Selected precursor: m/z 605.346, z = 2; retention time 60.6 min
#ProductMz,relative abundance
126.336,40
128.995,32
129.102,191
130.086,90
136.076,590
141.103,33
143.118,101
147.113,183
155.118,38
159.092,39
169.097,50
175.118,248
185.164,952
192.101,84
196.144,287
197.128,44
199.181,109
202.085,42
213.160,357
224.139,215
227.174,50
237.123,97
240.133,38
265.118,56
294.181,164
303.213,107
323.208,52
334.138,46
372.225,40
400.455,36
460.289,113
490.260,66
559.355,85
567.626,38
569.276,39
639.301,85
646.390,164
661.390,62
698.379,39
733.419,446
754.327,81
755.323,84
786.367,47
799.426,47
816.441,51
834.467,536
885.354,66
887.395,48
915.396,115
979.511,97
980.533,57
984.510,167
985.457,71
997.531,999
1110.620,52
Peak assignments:
175.118 → y1 +R
460.289 → y4 +ATL
559.355 → y5 +V
646.390 → y6 +S
733.419 → y7 +S
834.467 → y8 +T
997.531 → y9 +Y
1110.620 → y10 +I
213.160 → b2 +VI
372.225 → y3-NH3
979.511 → y9-H2O
490.260 → y9-H2O++
185.164 → a2
237.123 → internal YT-CO
265.118 → internal YT
136.076 → Y immonium
Possible identities:
  VIYTSSVATLR (prob. 99%)
PTMs: none
Elemental formula: C54H92N14O17
Intensity explained: 61%
Backbone bonds with an ion: 8 of 10
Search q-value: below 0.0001
Observed mass: 1208.677 Da
Residues the ladder does not order: A8-L10

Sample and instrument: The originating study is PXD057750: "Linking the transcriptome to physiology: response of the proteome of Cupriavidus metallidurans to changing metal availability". The material is from Cupriavidus metallidurans CH34. Recorded for this sample: medium: Tris-buffered mineral salt medium with sodium gluconate. Digested with trypsin. Which instrument and fragmentation? Orbitrap Exploris 480 and HCD.